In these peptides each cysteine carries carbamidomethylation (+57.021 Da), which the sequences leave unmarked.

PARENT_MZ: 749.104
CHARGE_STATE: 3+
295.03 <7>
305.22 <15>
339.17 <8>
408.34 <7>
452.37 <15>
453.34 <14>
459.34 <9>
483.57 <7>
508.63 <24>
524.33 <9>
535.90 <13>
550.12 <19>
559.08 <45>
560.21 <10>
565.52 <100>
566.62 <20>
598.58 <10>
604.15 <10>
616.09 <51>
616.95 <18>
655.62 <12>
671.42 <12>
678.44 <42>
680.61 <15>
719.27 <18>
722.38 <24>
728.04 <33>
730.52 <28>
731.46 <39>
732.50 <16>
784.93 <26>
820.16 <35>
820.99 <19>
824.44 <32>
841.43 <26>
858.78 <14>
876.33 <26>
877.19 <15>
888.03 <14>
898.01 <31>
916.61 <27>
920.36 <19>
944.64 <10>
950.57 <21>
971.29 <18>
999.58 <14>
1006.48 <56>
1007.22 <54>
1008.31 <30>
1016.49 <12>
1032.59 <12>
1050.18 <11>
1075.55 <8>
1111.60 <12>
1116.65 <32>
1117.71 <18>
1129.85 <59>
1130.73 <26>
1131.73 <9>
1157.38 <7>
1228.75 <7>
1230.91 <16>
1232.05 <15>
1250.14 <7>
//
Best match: (+43.01)-AISAKGMTLVTPLQLLLFASK - possible, 45% / AISAK(+43.01)GMTLVTPLQLLLFASK - unlikely, 10% / anything else - possible, 45%
Interpreted peaks (top candidate):
565.52 y5 or y10++
1129.85 y10
1006.48 b19++
616.09 y11++
559.08 b11++
678.44 y6
728.04 b14++
1116.65 b11
898.01 b17++
916.61 b9
841.43 b16++
784.93 b15++
1130.73 y10 M+1
508.63 b10++
722.38 y13++
550.12 b11-H2O++
971.29 b18++
1117.71 b11 M+1
1230.91 y11
452.37 y4
1232.05 y11 M+1
305.22 y3
1032.59 y9
1050.18 b20++
598.58 b12-H2O++

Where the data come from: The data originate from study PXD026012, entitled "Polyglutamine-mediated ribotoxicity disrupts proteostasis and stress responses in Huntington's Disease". The study's record names Homo sapiens and Mus musculus. The sample: method: CID, ion trap MS/MS peak list (MaxQuant). The peptides result from digestion with trypsin. Fragments were measured at unit resolution, so match them within 0.5 m/z.